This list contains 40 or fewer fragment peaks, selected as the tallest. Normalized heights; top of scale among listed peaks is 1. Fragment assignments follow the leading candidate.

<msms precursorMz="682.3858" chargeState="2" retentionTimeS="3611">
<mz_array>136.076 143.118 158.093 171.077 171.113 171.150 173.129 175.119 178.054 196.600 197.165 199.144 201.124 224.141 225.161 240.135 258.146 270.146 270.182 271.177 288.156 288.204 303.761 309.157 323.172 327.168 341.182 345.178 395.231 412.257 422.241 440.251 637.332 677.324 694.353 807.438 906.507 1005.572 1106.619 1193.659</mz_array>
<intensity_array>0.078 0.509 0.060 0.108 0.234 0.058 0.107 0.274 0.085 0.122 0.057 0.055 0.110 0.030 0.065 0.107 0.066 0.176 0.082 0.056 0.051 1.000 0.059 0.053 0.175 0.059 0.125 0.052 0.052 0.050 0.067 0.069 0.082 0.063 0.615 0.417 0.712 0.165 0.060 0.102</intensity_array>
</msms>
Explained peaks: 136.076 (Y immonium), 143.118 (a2+), 158.093 (y1-NH3+), 171.113 (b2+), 171.150 (int. VV-CO), 173.129 (int. IS-CO), 175.119 (y1+), 199.144 (int. VV), 201.124 (int. IS), 240.135 (b3-H2O+), 258.146 (b3+), 270.146 (int. STV-H2O), 270.182 (int. VLG), 271.177 (y2-NH3+), 288.156 (int. STV), 288.204 (y2+), 341.182 (b4-H2O+), 440.251 (b5-H2O+), 637.332 (y5+), 677.324 (y6-NH3+), 694.353 (y6+), 807.438 (y7+), 906.507 (y8+), 1005.572 (y9+), 1106.619 (y10+), 1193.659 (y11+)
Peptide matches:
1. GISTVVLGAYDLR - secure, 99%
Modifications: none
Molecular formula: C61H102N16O19
Precursor error: +4.6 ppm
Backbone bonds with an ion: 9 of 12
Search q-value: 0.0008
Observed mass: 1362.757 Da

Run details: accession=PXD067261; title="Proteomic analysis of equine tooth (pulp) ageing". The sample was prepared from Equus caballus. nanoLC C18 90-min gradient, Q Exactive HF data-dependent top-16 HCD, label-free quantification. Conditions of this sample: material: dental pulp of cheek tooth; extract: guanidine hydrochloride extract. The proteins were cleaved with trypsin. Source instrument: Q Exactive HF.